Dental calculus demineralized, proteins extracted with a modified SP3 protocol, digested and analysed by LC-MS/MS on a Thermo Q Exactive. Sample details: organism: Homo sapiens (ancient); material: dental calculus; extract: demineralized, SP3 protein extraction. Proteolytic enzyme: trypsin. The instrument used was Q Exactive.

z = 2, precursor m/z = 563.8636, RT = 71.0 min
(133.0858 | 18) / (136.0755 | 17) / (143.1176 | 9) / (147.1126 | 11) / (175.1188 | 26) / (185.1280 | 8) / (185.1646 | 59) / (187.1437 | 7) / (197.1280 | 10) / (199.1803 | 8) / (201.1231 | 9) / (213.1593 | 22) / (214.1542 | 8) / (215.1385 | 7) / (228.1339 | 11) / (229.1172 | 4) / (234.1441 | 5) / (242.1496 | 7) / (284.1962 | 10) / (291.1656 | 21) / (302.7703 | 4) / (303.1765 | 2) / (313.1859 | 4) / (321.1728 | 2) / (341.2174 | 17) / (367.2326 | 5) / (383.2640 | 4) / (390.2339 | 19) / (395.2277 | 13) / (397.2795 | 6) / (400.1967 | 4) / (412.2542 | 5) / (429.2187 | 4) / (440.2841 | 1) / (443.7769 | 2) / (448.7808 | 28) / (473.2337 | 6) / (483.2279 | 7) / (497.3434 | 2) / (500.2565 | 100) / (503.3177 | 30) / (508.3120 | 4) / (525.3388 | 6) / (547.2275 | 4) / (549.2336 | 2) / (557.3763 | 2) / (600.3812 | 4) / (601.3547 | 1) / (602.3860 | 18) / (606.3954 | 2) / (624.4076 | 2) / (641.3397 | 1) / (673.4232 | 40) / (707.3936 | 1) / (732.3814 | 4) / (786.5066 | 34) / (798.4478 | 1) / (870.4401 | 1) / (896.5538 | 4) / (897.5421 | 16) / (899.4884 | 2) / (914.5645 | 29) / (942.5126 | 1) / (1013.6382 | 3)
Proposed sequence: LVQLAVLVGSK (99%)
Modifications: none | Chemical formula: C52H95N13O14
Peak labels: y1 = 147.1126; int. LA = 185.1280; a2 = 185.1646; b2 = 213.1593; int. QL-CO = 214.1542; int. VQ = 228.1339; y2 = 234.1441; int. QL = 242.1496; int. LAV = 284.1962; y3 = 291.1656; int. QLA = 313.1859; b3 = 341.2174; int. AVLV = 383.2640; y4 = 390.2339; int. LAVL = 397.2795; int. VQLA = 412.2542; y9-H2O 2+ = 448.7808; a5 = 497.3434; y5 = 503.3177; b5-NH3 = 508.3120; b5 = 525.3388; y6 = 602.3860; b6-H2O = 606.3954; b6 = 624.4076; y7 = 673.4232; y8 = 786.5066; y9-H2O = 896.5538; y9-NH3 = 897.5421; y9 = 914.5645; y10 = 1013.6382